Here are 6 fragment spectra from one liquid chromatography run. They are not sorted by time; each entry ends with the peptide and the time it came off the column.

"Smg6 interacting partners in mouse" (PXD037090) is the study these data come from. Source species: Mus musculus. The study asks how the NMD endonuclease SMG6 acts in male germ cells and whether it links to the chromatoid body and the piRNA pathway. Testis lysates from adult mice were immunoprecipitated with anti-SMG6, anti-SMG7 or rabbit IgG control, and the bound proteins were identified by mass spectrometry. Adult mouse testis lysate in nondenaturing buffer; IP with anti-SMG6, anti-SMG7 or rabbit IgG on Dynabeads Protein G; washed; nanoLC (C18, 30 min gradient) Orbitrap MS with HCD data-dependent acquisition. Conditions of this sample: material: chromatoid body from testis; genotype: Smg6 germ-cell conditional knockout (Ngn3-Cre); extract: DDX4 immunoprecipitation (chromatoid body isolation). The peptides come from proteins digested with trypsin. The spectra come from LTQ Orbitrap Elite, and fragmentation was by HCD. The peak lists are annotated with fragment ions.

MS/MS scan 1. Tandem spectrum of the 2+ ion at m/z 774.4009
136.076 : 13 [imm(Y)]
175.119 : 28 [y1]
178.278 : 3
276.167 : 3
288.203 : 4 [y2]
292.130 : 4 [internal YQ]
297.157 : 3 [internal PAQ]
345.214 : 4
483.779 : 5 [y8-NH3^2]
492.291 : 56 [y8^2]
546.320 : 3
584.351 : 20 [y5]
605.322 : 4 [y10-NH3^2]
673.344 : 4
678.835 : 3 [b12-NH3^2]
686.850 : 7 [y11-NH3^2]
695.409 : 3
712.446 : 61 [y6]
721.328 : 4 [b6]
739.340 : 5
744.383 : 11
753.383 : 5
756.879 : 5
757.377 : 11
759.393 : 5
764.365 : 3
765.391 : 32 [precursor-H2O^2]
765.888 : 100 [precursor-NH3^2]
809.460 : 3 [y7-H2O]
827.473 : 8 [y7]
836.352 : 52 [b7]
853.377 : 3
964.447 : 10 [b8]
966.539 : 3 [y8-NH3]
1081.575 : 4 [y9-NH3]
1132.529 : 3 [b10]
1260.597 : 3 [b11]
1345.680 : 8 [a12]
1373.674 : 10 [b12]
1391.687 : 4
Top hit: SAYQDRDKPAQIR, almost certain, 99%
RT: 8.3 min

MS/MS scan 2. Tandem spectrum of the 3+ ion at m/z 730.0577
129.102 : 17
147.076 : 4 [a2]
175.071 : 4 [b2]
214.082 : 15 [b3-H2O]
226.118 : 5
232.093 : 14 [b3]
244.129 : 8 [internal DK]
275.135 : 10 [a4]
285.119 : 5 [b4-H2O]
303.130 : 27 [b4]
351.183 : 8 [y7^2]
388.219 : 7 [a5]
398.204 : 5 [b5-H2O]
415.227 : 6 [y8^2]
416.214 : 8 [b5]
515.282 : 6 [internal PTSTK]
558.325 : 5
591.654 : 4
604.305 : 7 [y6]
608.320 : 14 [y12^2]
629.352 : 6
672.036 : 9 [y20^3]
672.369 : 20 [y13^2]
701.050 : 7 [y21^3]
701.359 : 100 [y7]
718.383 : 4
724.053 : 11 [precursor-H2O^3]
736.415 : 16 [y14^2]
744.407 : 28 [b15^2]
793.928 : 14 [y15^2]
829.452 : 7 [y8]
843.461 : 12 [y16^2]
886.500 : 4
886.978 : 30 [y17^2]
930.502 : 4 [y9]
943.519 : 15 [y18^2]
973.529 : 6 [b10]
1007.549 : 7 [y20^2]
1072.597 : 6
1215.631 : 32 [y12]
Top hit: SSGALSVDKKPTSTKPSSSAPR, almost certain, 99%
RT: 8.3 min

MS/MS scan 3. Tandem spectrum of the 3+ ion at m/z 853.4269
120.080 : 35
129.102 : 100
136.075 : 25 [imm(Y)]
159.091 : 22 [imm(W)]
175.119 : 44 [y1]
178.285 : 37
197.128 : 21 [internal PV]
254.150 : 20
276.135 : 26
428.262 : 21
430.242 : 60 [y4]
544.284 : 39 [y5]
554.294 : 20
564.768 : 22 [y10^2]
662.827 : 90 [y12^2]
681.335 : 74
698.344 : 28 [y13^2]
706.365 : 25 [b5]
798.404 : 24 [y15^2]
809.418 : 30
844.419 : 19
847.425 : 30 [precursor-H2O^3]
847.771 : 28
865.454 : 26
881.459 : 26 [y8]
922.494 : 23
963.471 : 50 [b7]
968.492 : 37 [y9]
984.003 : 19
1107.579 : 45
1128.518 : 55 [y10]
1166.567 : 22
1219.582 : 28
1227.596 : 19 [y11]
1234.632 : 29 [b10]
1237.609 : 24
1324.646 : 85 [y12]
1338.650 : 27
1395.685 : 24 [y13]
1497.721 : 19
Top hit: KVWYEWAVTAPVC(cam)SSIHNPTGR, almost certain, 99%
RT: 23.2 min

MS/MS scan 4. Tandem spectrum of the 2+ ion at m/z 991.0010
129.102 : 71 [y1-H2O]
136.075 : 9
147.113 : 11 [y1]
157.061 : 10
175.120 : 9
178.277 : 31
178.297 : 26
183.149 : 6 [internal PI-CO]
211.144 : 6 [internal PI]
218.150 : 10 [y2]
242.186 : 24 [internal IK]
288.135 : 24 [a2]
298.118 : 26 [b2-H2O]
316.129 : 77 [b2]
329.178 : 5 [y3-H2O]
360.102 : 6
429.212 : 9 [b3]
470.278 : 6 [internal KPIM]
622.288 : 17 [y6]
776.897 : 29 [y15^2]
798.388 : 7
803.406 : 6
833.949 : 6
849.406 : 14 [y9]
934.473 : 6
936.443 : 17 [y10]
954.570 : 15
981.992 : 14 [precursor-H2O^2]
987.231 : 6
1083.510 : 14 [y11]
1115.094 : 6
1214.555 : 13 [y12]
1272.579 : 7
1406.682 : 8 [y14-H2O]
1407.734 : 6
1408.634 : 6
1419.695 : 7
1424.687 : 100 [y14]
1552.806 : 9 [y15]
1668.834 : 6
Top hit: EWIKPIMFSGGIGSMEAK, almost certain, 99%
RT: 26.0 min

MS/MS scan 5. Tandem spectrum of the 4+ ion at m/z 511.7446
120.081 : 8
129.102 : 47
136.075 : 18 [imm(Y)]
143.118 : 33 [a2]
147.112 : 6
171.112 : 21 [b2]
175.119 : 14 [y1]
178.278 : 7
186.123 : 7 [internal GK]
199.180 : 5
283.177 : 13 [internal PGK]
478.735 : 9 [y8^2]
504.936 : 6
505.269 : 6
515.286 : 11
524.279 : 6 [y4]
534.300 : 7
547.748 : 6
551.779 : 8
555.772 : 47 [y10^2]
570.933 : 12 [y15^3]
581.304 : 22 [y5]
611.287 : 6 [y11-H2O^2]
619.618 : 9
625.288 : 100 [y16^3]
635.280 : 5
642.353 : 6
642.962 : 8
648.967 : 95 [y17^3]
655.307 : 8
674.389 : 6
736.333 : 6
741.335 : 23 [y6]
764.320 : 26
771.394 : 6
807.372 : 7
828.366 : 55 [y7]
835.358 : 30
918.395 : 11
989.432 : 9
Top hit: VAYERGEEPGKSC(cam)GYSVR, almost certain, 99%
RT: 9.8 min

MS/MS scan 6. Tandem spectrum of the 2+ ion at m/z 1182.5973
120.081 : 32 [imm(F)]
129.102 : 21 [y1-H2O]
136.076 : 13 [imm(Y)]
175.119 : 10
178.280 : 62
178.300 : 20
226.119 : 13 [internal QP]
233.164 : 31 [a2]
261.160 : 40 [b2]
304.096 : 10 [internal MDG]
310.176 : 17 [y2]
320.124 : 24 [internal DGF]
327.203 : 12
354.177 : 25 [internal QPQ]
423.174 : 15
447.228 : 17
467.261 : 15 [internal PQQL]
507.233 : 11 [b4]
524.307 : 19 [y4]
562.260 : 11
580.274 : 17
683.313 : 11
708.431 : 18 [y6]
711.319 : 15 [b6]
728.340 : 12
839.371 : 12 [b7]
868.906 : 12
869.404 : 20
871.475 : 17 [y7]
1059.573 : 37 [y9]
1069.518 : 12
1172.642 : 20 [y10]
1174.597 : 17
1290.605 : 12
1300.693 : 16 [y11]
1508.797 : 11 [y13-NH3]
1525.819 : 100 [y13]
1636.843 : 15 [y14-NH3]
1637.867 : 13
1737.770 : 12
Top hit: FLMDGFQPQQLSTYALTLYK, almost certain, 99%
RT: 34.6 min